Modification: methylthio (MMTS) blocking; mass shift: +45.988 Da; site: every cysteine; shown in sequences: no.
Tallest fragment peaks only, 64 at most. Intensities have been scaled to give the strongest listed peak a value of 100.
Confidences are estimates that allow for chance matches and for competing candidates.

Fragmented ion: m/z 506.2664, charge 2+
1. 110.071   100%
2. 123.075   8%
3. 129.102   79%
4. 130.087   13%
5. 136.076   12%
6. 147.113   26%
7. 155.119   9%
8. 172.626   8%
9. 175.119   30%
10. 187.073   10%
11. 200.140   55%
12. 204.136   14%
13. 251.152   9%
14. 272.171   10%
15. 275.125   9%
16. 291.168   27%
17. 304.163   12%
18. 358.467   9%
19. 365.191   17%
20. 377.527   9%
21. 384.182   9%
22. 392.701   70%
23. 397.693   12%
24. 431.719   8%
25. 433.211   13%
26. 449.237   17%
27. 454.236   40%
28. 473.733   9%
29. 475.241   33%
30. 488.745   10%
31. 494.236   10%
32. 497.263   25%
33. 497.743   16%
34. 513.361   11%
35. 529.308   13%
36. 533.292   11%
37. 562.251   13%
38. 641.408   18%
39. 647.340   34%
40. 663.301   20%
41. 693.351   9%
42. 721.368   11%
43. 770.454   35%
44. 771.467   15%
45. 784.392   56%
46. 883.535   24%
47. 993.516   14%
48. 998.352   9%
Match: NLHNEISGK
Reliability: 99%
Mods: none
Chemical formula: C42H70N14O15
Monoisotopic mass: 1010.5145 Da
Precursor mass error: +3.7 ppm
Bonds covered: 7 of 8
Protein match: Desmoplakin (Dsp, F1LMV6)
Species: Rattus norvegicus
Peak labels: 147.113 (y(1) +K), 204.136 (y(2) +G), 291.168 (y(3) +S), 533.292 (y(5) +EI), 647.340 (y(6) +N), 784.392 (y(7) +H), 392.701 (y(7)²⁺), 449.237 (y(8)²⁺ +L), 365.191 (b(3) +NLH), 721.368 (b(6) +NEI), 433.211 (b(8)²⁺ +SG), 129.102 (y(1)-H2O), 130.087 (y(1)-NH3), 384.182 (y(7)-NH3²⁺), 200.140 (a(2)), 497.263 (prec-H2O²⁺), 497.743 (prec-NH3²⁺), 251.152 (LH internal), 494.236 (LHNE internal), 110.071 (Imm-H)

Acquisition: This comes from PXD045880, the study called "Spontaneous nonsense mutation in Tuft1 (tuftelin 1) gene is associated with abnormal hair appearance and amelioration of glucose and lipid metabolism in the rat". The sample was taken from Rattus norvegicus. Sample details: strain: BXH6 recombinant inbred; material: liver; genotype: Tuft1 nonsense mutant. Digestion protease: trypsin. Fragment spectra were generated by HCD and measured on Orbitrap Exploris 480.